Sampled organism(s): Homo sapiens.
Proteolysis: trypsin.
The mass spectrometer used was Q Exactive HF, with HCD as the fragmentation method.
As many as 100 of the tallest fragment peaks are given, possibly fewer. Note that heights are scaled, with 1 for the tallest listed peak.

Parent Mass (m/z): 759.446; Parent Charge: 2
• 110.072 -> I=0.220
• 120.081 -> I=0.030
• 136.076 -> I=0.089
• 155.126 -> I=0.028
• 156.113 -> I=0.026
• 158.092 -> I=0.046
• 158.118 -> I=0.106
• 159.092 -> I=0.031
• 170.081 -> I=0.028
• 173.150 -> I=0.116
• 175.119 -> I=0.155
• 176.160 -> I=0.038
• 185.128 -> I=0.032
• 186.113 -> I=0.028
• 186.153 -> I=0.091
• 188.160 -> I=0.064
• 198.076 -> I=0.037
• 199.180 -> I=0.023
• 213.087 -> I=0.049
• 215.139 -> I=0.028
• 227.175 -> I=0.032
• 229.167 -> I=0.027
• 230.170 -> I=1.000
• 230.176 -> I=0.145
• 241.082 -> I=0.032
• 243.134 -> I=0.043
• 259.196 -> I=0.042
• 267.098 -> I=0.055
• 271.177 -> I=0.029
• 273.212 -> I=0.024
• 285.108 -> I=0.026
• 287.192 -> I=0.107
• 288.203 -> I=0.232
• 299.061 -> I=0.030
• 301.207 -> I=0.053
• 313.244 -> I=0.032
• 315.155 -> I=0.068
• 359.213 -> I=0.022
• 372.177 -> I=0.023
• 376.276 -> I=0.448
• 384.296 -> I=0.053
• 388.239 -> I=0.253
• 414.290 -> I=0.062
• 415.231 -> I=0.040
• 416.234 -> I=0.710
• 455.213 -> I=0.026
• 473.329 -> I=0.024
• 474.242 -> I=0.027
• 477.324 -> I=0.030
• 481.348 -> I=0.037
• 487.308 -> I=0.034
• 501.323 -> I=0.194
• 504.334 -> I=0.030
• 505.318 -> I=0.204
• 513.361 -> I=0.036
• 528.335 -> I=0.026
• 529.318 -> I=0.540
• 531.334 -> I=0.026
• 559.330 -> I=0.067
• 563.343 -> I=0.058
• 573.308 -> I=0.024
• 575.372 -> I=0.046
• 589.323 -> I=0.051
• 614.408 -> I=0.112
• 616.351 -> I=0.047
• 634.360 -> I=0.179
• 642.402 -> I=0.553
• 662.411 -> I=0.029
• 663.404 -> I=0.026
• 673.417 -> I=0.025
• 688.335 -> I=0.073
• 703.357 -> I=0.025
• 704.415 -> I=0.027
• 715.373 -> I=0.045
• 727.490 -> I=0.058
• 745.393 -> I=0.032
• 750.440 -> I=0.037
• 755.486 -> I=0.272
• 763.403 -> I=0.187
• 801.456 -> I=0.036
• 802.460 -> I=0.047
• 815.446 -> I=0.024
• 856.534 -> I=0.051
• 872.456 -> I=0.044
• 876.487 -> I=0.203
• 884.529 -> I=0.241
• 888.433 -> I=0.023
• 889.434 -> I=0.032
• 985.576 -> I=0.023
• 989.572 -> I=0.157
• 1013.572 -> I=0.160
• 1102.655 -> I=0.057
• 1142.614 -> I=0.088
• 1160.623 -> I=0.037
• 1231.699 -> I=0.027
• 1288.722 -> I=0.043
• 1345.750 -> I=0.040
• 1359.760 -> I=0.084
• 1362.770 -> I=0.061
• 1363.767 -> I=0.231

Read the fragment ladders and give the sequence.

Neutral precursor mass: 1516.877 Da, from m/z 759.446 at charge 2+.

The y series is read from the C-terminus and starts from water plus a proton (19.018):
y1 376.276: +357.258 = K(+229.16)
y2 505.318: +129.042 = E
y3 634.360: +129.042 = E
y4 763.403: +129.043 = E
y5 876.487: +113.084 = L/I
y6 989.572: +113.085 = L/I
y7 1102.655: +113.083 = L/I
y8 1231.699: +129.044 = E
From the last y ion to the whole peptide (MH+): 286.19 = G with the terminal +229.16

b series, read from the N-terminus, starting from a proton (1.007):
b1 287.192: +286.185 = G with the terminal +229.16
b2 416.234: +129.042 = E
b3 529.318: +113.084 = L/I
b4 642.402: +113.084 = L/I
b5 755.486: +113.084 = L/I
b6 884.529: +129.043 = E
b7 1013.572: +129.043 = E
b8 1142.614: +129.042 = E
MH+ - H2O - last b ion: 357.26 = K(+229.16)

The match is the peptide [TMT6plex]-GEILLEEEK[TMT6plex]. Its calculated mass is 1516.875 Da. The masses do not tell L from I, so that choice is not read from the ladders.

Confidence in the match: 99%
Peaks accounted for: 199.180: int. IL-CO; 215.139: int. EI-CO; 227.175: int. IL; 230.170: cleaved tag; 243.134: int. EI; 259.196: a1; 287.192: b1; 372.177: int. LEE; 376.276: y1; 388.239: a2; 416.234: b2; 487.308: y2-H2O; 501.323: a3; 505.318: y2; 529.318: b3; 614.408: a4; 616.351: y8 2+; 634.360: y3; 642.402: b4; 727.490: a5; 745.393: y4-H2O; 750.440: precursor-H2O 2+; 755.486: b5; 763.403: y4; 856.534: a6; 876.487: y5; 884.529: b6; 985.576: a7; 989.572: y6; 1013.572: b7; 1102.655: y7; 1142.614: b8; 1231.699: y8
Probably co-isolated: [TMT6plex]-EVDDALVEM[Oxidation]HWVEGQNR (3+, m/z 758.03): 175.119: y1; 474.242: y4; 573.308: b3; 688.335: b4; 872.456: b6; 888.433: y7